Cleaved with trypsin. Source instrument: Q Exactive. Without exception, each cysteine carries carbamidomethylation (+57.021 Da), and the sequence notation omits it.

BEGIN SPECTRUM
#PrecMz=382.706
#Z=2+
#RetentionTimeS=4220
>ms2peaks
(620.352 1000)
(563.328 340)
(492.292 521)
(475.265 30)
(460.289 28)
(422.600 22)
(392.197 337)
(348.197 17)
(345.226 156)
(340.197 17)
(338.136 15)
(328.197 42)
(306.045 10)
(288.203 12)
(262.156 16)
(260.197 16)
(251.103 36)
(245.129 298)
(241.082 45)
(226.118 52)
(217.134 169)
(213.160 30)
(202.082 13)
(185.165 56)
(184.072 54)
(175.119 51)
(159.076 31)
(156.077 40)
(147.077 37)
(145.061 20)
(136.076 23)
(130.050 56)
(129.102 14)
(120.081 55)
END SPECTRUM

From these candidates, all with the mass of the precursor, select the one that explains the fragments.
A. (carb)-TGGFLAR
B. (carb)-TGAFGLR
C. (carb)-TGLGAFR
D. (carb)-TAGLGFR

B ((carb)-TGAFGLR). Series b and y, matched ions: 5 for A, 8 for B, 5 for C and 4 for D.

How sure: very likely
Peak labels: imm F = 120.081; b(1) = 145.061; y(1) = 175.119; b(2)-H2O = 184.072; b(2) = 202.082; y(2) = 288.203; y(3)-NH3 = 328.197; y(3) = 345.226; y(4)-NH3 = 475.265; y(4) = 492.292; y(5) = 563.328; y(6) = 620.352